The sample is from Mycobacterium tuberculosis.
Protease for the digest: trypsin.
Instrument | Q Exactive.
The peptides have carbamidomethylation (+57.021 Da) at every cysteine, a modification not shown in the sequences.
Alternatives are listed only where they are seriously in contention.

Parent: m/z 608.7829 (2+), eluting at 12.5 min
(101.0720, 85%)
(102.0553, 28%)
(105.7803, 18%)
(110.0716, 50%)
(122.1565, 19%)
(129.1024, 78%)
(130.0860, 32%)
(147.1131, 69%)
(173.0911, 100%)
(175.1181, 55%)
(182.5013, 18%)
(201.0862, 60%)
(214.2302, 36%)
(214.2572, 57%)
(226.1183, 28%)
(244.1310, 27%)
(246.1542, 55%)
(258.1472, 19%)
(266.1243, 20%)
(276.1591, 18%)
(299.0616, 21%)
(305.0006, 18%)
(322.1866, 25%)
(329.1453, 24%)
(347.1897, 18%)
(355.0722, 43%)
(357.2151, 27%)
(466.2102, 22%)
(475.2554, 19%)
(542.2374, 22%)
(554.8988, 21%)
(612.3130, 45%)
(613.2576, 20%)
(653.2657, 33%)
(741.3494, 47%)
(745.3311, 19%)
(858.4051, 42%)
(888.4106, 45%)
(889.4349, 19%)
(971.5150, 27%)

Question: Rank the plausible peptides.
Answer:
- AEQFEHQAEK (0.99)

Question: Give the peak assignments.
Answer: 147.1131 (y1), 276.1591 (y2), 347.1897 (y3), 475.2554 (y4), 612.3130 (y5), 741.3494 (y6), 888.4106 (y7), 201.0862 (b2), 329.1453 (b3), 129.1024 (y1-H2O), 130.0860 (y1-NH3), 258.1472 (y2-H2O), 173.0911 (a2), 542.2374 (internal QFEH), 101.0720 (imm(Q)), 102.0553 (imm(E)), 110.0716 (imm(H))

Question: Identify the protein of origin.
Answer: Hypothetical alanine and arginine rich protein (ERS027659_02671, A0A655A920), residues 421 to 430; the same sequence is also encoded elsewhere (other genes: 5).

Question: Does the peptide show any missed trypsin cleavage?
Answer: Count: 0.

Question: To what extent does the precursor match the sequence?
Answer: The m/z calculates to 608.7833, so the error is -0.6 ppm.

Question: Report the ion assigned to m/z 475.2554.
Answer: The signal at m/z 475.2554 corresponds to y4, namely the last 4 residues (QAEK), charge 1+.